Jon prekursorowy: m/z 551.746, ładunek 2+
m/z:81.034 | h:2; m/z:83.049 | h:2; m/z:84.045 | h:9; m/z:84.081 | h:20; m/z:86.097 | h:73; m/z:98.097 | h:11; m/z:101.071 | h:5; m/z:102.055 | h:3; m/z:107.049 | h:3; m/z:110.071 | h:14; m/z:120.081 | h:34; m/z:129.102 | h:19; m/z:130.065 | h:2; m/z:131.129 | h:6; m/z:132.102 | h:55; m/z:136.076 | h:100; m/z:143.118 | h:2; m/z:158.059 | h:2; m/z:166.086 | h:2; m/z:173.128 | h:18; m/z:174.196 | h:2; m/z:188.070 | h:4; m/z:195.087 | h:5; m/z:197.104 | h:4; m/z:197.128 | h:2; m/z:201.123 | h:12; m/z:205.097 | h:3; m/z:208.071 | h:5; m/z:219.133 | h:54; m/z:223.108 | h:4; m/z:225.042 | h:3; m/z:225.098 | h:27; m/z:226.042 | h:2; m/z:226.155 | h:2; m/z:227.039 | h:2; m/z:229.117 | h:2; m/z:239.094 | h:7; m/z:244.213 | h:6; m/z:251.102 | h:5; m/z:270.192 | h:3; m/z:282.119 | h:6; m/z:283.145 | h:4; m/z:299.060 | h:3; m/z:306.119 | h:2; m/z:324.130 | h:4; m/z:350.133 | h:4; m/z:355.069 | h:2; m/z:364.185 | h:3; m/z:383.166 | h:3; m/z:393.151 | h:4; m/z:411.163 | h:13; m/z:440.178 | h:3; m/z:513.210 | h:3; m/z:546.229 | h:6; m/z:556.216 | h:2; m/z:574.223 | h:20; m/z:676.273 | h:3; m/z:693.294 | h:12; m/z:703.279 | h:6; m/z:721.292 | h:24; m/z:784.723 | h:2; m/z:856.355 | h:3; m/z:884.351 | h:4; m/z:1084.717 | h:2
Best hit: SHGEYFYSL [almost certain, 99%]
Molecular formula: C52H67N11O16
Calculated monoisotopic mass: 1101.4767 Da
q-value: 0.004
Protein: DNA-dependent protein kinase catalytic subunit (PRKDC, P78527)
Protein's organism: Homo sapiens
Neutral mass: 1101.477 Da
Ions assigned:
| m/z | ion |
|---|---|
| 84.045 | Imm-E-H2O |
| 86.097 | Imm-L/I |
| 102.055 | Imm-E |
| 110.071 | Imm-H |
| 120.081 | Imm-F |
| 132.102 | y1 |
| 136.076 | Imm-Y |
| 195.087 | internal HG |
| 197.104 | a2 |
| 201.123 | y2-H2O |
| 219.133 | y2 |
| 223.108 | internal YS-CO |
| 225.098 | b2 |
| 251.102 | internal YS |
| 282.119 | b3 |
| 306.119 | internal HGE-H2O |
| 324.130 | internal HGE |
| 350.133 | internal GEY |
| 364.185 | y3-H2O |
| 383.166 | a4 |
| 393.151 | b4-H2O |
| 411.163 | b4 |
| 440.178 | internal EYF |
| 546.229 | a5 |
| 556.216 | b5-H2O |
| 574.223 | b5 |
| 693.294 | a6 |
| 703.279 | b6-H2O |
| 721.292 | b6 |
| 856.355 | a7 |
| 884.351 | b7 |

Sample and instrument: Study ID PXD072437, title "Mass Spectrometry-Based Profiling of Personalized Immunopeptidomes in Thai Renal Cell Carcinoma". organism=Homo sapiens. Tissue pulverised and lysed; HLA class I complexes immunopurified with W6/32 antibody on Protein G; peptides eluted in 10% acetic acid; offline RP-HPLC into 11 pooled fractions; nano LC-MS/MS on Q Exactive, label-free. Recorded for this sample: material: kidney tumour tissue; clinical group: renal cell carcinoma; extract: HLA class I immunopeptides (W6/32 immunoprecipitation); fraction: 5. The peptides under study were measured in the absence of a protease digestion step. Instrument = Q Exactive HF.